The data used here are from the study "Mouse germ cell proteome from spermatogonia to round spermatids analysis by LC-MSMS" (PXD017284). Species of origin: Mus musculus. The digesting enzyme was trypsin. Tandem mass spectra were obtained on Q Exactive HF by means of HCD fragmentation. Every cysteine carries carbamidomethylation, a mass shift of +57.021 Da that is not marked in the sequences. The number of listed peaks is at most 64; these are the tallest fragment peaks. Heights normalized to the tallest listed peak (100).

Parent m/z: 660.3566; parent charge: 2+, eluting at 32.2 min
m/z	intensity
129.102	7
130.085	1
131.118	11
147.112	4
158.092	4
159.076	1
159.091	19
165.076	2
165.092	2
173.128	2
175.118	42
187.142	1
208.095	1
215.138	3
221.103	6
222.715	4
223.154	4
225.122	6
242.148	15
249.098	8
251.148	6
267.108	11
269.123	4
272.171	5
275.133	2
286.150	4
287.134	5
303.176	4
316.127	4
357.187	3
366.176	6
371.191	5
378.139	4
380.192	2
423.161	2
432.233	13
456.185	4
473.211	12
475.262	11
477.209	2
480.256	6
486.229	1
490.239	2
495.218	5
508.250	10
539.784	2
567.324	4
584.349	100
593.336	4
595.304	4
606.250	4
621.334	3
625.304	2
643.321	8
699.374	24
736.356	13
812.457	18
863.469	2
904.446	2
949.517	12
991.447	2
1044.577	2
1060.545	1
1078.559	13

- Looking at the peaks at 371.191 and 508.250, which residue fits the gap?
  A residue mass of 137.059, that of histidine (H), matches the observed gap of 137.059.

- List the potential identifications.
  LQEHLDPALQR (confidence 90%)

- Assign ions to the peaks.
  y1-NH3 at 158.092, y1 at 175.118, internal HL-CO at 223.154, b2-NH3 at 225.122, b2 at 242.148, internal EH-H2O at 249.098, internal HL at 251.148, internal EH at 267.108, y2-NH3 at 286.150, y2 at 303.176, internal HLD at 366.176, b3 at 371.191, internal EHL at 380.192, y8^2 at 475.262, a4 at 480.256, b4-H2O at 490.239, internal EHLD at 495.218, b4 at 508.250, y9^2 at 539.784, y5-NH3 at 567.324, y5 at 584.349, a5 at 593.336, y10-NH3^2 at 595.304, b5 at 621.334, y6 at 699.374, b6 at 736.356, y7 at 812.457, b8 at 904.446, y8 at 949.517, y9-H2O at 1060.545, y9 at 1078.559

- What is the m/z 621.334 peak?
  m/z 621.334 is due to b5, that is, the first 5 residues (LQEHL), charge 1+.

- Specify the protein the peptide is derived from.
  Bifunctional polynucleotide phosphatase/kinase (Pnkp, Q9JLV6), residues 504 to 514.

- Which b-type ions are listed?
  b2, b3, b4, b5, b6 and b8.

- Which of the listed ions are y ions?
  y1, y2, y5, y6, y7, y8 and y9.